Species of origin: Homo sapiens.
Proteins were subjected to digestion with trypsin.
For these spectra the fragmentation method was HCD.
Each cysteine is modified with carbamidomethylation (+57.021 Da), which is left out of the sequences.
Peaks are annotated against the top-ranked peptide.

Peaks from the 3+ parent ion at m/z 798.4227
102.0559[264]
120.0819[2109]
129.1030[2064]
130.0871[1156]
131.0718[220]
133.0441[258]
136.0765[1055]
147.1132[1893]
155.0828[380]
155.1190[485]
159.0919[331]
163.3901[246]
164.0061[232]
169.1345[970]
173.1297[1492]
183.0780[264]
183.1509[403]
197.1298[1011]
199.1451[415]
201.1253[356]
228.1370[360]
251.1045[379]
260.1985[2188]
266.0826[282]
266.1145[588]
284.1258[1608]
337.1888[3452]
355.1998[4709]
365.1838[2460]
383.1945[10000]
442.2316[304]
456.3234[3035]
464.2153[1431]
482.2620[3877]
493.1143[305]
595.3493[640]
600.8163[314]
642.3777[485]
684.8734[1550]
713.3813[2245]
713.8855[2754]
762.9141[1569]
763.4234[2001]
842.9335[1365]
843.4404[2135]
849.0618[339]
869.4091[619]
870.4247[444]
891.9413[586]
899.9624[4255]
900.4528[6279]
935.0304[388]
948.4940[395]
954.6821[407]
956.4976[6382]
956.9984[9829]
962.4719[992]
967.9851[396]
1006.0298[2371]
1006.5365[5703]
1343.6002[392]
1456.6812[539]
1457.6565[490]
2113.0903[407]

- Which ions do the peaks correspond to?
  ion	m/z
y1+ +K	147.1132
y2+ +I	260.1985
y4+ +PV	456.3234
y6+ +GE	642.3777
y11++	684.8734
y12++ +G	713.3813
y13++ +V	762.9141
y14++ +C	842.9335
y15++ +N	899.9624
y16++ +L	956.4976
y17++ +V	1006.0298
b2+ +[Gln->pyro-Glu]-QA	183.0780
b3+ +T	284.1258
b4+ +V	383.1945
b5+ +V	482.2620
b6+ +L	595.3493
b8+ +NC	869.4091
y1-H2O+	129.1030
y1-NH3+	130.0871
b3-H2O+	266.1145
b4-H2O+	365.1838
a2+	155.0828
a4+	355.1998
internal PV-CO	169.1345
internal TV-CO	173.1297
internal PV	197.1298
internal VV	199.1451
internal TV	201.1253
internal LN	228.1370
imm E	102.0559
imm F	120.0819
imm C(cam)	133.0441
imm Y	136.0765
y12++ isotope	713.8855
y14++ isotope	843.4404
y16++ isotope	956.9984

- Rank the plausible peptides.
  [Gln->pyro-Glu]-QATVVLNCVGPYRFYGEPVIK (99%)

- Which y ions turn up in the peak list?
  y1, y2, y4, y6, y11, y12, y13, y14, y15, y16 and y17.

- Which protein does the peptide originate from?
  Saccharopine dehydrogenase-like oxidoreductase (SCCPDH, Q8NBX0), residues 91 to 111.

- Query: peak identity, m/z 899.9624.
  The signal at m/z 899.9624 corresponds to y15++, namely the last 15 residues (NCVGPYRFYGEPVIK), charge 2+.

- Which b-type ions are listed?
  b2, b3, b4, b5, b6 and b8.